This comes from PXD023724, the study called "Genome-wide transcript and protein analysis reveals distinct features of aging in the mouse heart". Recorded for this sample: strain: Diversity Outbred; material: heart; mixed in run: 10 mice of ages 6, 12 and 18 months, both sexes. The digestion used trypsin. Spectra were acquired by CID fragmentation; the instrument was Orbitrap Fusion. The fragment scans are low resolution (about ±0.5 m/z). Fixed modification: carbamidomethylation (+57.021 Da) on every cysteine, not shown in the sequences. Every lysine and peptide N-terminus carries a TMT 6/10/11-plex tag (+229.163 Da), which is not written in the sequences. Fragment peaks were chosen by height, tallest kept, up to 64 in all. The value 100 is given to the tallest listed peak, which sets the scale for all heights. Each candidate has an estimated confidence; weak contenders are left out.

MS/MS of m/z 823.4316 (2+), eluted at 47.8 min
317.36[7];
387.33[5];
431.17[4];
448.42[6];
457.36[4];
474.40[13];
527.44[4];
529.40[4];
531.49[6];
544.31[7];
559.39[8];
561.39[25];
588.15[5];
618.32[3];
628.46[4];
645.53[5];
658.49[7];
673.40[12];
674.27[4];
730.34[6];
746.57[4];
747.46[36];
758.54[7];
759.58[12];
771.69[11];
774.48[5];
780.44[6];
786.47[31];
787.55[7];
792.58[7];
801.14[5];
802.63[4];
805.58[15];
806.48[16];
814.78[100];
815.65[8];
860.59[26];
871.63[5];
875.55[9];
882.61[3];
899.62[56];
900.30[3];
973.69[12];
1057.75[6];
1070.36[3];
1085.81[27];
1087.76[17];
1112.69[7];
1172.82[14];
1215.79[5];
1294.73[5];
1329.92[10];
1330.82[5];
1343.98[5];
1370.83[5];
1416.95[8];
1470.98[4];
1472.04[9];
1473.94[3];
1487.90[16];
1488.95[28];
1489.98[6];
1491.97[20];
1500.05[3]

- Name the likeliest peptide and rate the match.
  1. SNQNLLWSGNQR - 99%

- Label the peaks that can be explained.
  317.36 [b1+], 457.36 [y4-NH3+], 474.40 [y4+], 531.49 [a3+], 559.39 [b3+], 561.39 [y5+], 645.53 [a4+], 673.40 [b4+], 674.27 [b4+ isotope], 747.46 [y6+], 758.54 [a5+], 786.47 [b5+], 787.55 [b5+ isotope], 814.78 [prec-H2O++], 860.59 [y7+], 871.63 [a6+], 882.61 [b6-NH3+], 899.62 [b6+], 973.69 [y8+], 1057.75 [a7+], 1085.81 [b7+], 1087.76 [y9+], 1172.82 [b8+], 1215.79 [y10+], 1329.92 [y11+], 1330.82 [y11+ isotope], 1343.98 [b10+], 1472.04 [b11+]

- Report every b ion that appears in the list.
  b1, b3, b4, b5, b6, b7, b8, b10 and b11.

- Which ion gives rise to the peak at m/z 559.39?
  m/z 559.39 corresponds to b3+, i.e. the first 3 residues (SNQ), charge 1+.

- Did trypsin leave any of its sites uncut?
  None were missed.